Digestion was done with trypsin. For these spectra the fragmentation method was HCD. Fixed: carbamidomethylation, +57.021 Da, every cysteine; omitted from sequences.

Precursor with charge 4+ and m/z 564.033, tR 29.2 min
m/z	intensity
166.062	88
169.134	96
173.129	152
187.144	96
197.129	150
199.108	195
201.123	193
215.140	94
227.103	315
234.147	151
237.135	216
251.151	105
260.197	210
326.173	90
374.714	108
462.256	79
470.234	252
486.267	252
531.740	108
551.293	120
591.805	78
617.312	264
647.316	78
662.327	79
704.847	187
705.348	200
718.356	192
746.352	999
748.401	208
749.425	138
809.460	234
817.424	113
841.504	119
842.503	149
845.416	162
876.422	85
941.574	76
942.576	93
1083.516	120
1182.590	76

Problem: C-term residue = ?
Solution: Lysine, symbol K.

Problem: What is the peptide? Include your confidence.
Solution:
1. RESIMEVPEVNCPHIDISK (99%)

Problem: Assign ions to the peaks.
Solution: y2 = 234.147 | y4 = 462.256 | y7 = 809.460 | y9 = 1083.516 | y10 = 1182.590 | y10 2+ = 591.805 | y12 2+ = 704.847 | y12 3+ = 470.234 | b4 = 486.267 | b5 = 617.312 | b6 = 746.352 | b7 = 845.416 | y11-H2O 2+ = 647.316 | a6 = 718.356 | a7 = 817.424 | int. VP-CO = 169.134 | int. SI-CO = 173.129 | int. VP = 197.129 | int. PE-CO = 199.108 | int. SI = 201.123 | int. PE = 227.103 | int. HI = 251.151 | int. EVP = 326.173 | y12 2+ 13C = 705.348

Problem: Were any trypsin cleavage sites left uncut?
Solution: 1, after R1.

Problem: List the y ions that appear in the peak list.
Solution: y2, y4, y7, y9, y10 and y12.

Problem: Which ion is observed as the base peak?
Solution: Ion: b6. m/z: 746.352. Corresponds to the first 6 residues (RESIME), charge 1+.